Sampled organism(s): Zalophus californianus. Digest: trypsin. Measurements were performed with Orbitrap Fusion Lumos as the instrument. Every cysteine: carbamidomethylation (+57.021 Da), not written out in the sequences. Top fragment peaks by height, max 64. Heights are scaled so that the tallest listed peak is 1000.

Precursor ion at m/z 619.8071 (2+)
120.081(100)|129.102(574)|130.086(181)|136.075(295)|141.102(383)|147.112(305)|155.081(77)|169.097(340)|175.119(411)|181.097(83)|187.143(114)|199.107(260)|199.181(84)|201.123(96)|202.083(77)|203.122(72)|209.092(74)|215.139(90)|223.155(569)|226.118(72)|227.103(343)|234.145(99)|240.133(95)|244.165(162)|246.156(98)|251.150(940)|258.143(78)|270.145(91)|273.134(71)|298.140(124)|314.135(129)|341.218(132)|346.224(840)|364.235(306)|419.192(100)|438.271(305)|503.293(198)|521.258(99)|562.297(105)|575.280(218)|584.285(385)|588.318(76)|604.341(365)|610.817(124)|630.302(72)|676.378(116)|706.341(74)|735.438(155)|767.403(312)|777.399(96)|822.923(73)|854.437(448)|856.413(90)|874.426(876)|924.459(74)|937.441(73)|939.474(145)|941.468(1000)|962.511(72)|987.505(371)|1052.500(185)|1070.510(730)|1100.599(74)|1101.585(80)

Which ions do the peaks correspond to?
175.119 -> y1, 503.293 -> y4, 604.341 -> y5, 767.403 -> y6, 854.437 -> y7, 941.468 -> y8, 1070.510 -> y9, 584.285 -> y10(2+), 169.097 -> b2, 298.140 -> b3, 1052.500 -> y9-H2O, 575.280 -> y10-H2O(2+), 141.102 -> a2, 270.145 -> a3, 314.135 -> int PES, 136.075 -> imm(Y)

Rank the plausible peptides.
APESSYTSIQR
Reliability: 99%
Alternative assignments: none
Likely interfering peptide: HLIPAANTGESK (2+), giving 147.112 -> y1, 234.145 -> y2, 251.150 -> b2, 364.235 -> b3, 521.258 -> y5, 706.341 -> y7, 874.426 -> y9, 987.505 -> y10, 1100.599 -> y11